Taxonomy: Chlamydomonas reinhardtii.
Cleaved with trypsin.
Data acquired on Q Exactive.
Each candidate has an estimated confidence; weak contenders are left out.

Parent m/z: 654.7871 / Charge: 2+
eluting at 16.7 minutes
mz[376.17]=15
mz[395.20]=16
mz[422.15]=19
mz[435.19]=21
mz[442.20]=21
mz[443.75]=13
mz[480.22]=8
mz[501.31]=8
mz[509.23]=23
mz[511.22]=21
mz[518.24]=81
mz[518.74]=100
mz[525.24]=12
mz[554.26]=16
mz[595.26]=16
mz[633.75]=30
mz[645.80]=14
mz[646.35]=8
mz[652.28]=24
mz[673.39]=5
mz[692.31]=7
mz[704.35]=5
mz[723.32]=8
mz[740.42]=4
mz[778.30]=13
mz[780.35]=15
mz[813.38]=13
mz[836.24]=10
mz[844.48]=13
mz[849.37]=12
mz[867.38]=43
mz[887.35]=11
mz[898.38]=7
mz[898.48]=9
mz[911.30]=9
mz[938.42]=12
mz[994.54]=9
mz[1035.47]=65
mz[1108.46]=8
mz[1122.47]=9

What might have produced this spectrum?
{"DSAPASGAGAMMSR": 0.99}

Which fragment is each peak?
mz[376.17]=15 [y3-17]
mz[395.20]=16 [?]
mz[422.15]=19 [?]
mz[435.19]=21 [?]
mz[442.20]=21 [b5]
mz[443.75]=13 [?]
mz[480.22]=8 [?]
mz[501.31]=8 [?]
mz[509.23]=23 [y11-18^2]
mz[511.22]=21 [b6-18]
mz[518.24]=81 [y11^2]
mz[518.74]=100 [y11^2 isotope]
mz[525.24]=12 [?]
mz[554.26]=16 [?]
mz[595.26]=16 [y5]
mz[633.75]=30 [?]
mz[645.80]=14 [?]
mz[646.35]=8 [?]
mz[652.28]=24 [y6]
mz[673.39]=5 [?]
mz[692.31]=7 [?]
mz[704.35]=5 [?]
mz[723.32]=8 [y7]
mz[740.42]=4 [?]
mz[778.30]=13 [?]
mz[780.35]=15 [y8]
mz[813.38]=13 [?]
mz[836.24]=10 [?]
mz[844.48]=13 [?]
mz[849.37]=12 [y9-18]
mz[867.38]=43 [y9]
mz[887.35]=11 [?]
mz[898.38]=7 [b11-18]
mz[898.48]=9 [?]
mz[911.30]=9 [?]
mz[938.42]=12 [y10]
mz[994.54]=9 [?]
mz[1035.47]=65 [y11]
mz[1108.46]=8 [?]
mz[1122.47]=9 [?]